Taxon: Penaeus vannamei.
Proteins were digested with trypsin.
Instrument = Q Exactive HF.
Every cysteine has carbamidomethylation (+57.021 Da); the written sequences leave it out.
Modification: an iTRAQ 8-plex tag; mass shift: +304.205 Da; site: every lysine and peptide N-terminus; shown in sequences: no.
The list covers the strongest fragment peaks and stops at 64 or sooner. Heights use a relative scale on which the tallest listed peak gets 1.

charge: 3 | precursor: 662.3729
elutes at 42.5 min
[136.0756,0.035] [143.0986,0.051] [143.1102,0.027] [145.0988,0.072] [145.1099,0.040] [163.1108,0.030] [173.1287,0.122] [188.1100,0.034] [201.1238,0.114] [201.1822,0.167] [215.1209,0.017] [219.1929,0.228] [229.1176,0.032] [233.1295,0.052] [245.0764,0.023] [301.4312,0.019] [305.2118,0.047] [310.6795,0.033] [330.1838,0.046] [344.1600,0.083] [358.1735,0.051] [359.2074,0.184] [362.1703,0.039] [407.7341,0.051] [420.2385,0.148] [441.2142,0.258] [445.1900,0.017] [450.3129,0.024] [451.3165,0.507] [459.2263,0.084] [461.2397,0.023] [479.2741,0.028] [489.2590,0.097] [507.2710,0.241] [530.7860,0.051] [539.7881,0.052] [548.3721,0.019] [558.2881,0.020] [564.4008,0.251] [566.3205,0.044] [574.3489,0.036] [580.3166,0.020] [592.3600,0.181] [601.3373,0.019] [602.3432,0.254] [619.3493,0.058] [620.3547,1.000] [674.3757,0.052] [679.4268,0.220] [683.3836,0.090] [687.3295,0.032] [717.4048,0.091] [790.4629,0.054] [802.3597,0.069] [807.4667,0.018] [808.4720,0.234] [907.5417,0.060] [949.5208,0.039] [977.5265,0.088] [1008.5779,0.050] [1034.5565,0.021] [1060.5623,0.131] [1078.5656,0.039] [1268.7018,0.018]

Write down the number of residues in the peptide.
Its length is 12 residues.

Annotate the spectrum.
136.0756 = immonium Y, 173.1287 = internal SL-CO, 201.1238 = internal SL, 229.1176 = internal VE, 245.0764 = internal ED, 305.2118 = whole tag, 344.1600 = internal PYT-H2O, 358.1735 = internal PPY, 362.1703 = internal PYT, 420.2385 = b1, 445.1900 = internal TVED, 451.3165 = y1, 459.2263 = internal PPYT, 461.2397 = internal PYTV, 479.2741 = a2, 489.2590 = b2-H2O, 507.2710 = b2, 558.2881 = internal PPYTV, 564.4008 = y2, 592.3600 = a3, 602.3432 = b3-H2O, 620.3547 = b3, 674.3757 = y9-H2O 2+, 679.4268 = y3, 683.3836 = y9 2+, 687.3295 = internal PPYTVE, 717.4048 = b4, 790.4629 = y4-H2O, 808.4720 = y4, 907.5417 = y5, 977.5265 = b6, 1008.5779 = y6, 1060.5623 = b7-H2O, 1078.5656 = b7, 1268.7018 = y8

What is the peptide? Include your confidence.
DSLPPYTVEDLK
Chance of being right: 99%
Not ruled out: n/a

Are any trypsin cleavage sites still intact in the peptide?
The peptide contains none.

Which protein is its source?
Hemocyanin subunit L2 (C7M84_018733, A0A423SGU8), residues 60 to 71 (other genes whose proteins hold it: 5).